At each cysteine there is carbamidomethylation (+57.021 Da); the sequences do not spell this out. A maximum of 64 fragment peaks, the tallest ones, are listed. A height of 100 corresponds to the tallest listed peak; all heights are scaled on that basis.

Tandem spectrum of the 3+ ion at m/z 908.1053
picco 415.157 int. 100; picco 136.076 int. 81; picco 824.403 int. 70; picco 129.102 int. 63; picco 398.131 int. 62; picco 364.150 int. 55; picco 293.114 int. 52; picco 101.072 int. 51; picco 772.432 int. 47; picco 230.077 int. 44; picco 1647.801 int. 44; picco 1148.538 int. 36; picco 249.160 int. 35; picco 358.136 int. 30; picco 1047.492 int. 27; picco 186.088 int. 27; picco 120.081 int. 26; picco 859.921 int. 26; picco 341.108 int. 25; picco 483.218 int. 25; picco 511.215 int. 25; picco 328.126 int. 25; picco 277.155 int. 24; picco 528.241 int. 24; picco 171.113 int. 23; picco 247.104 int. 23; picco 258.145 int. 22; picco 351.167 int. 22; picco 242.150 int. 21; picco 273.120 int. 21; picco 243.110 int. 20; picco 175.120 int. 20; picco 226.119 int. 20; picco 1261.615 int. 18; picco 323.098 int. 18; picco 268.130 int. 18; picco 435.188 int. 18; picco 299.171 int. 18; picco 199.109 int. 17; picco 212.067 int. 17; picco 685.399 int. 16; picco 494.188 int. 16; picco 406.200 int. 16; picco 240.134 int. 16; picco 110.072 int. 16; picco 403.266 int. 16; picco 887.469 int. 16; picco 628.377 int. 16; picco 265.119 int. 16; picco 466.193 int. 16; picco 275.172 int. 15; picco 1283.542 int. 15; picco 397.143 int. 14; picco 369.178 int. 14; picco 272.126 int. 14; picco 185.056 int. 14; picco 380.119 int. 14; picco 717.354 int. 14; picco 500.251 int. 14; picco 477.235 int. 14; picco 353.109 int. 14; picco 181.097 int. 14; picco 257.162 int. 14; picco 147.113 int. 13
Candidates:
1. DNQGILYEAAPTSTLTCDSGPQKQK [99%]
Modified residues: only the fixed ones
Chemical formula: C114H184N32O43S
Theoretical neutral mass: 2721.2916 Da
Share of listed intensity explained: 78%
Cleavages seen: 15 of 24
Protein match: Serine/threonine-protein kinase VRK3 (VRK3, Q8IV63)
Location: 175-199
Protein's organism: Homo sapiens
Observed mass: 2721.294 Da
Order not shown by the fragments: D1-N2, L6-A9, P11-T14, C17-D18, P21-Q22
Peaks accounted for:
  415.157 b4
  136.076 immonium Y
  824.403 y15(2+)
  129.102 y1-H2O
  398.131 b4-NH3
  364.150 internal YEA
  293.114 internal YE
  101.072 immonium Q
  772.432 y7
  230.077 b2
  1647.801 y15
  1148.538 y10
  249.160 internal LY-CO
  358.136 b3
  1047.492 y9
  186.088 internal QG
  859.921 y16(2+)
  341.108 b3-NH3
  511.215 b5-NH3
  277.155 internal LY
  528.241 b5
  171.113 internal GI
  258.145 y2-NH3
  243.110 internal NQ
  226.119 internal PQ
  1261.615 y11
  435.188 internal YEAA
  299.171 internal QGI
  199.109 internal PT
  212.067 b2-H2O
  685.399 y6
  406.200 internal LYE
  240.134 internal AAP
  403.266 y3
  628.377 y5
  265.119 internal YE-CO
  275.172 y2
  397.143 b4-H2O
  369.178 internal EAAP
  272.126 internal EAA
  477.235 internal LYEA
  181.097 internal PT-H2O
  257.162 y2-H2O
  147.113 y1

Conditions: The sample is from Homo sapiens. Experimental condition: material: peripheral blood mononuclear cells; treatment: inflammatory stimulation; extract: nuclear proteins; method: Q Exactive LC-MS/MS. Digestion: trypsin. MS2 fragmentation method: HCD.